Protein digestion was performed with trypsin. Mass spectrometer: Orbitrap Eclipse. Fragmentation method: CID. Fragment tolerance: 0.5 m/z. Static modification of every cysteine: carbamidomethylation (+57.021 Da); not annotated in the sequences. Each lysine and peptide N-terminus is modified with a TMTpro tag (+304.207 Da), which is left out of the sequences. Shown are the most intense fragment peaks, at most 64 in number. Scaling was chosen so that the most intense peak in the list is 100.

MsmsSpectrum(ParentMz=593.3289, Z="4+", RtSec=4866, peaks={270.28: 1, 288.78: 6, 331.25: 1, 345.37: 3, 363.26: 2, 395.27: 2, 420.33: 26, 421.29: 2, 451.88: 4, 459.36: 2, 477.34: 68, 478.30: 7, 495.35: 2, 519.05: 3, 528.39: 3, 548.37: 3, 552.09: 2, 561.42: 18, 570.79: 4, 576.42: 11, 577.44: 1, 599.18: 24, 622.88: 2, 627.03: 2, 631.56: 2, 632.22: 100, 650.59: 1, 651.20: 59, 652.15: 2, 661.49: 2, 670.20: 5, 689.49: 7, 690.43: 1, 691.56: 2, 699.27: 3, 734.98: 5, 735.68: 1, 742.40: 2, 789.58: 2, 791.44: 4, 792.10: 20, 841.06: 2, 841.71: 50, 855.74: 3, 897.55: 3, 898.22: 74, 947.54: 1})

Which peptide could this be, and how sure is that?
  DAGIQLSEIDHVVLVGGSTR [almost certain, 99%]

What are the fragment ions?
ion	m/z
y3	363.26
y5	477.34
y6	576.42
y6++	288.78
y7	689.49
y14++	734.98
y15++	791.44
y16++	855.74
y19+++	651.20
b3	548.37
b4	661.49
b11++	742.40
b13++	841.71
b14++	898.22
y5-H2O	459.36
y11-H2O++	561.42
y4 or b1	420.33
y5 isotope	478.30
y6 isotope	577.44
y7 isotope	690.43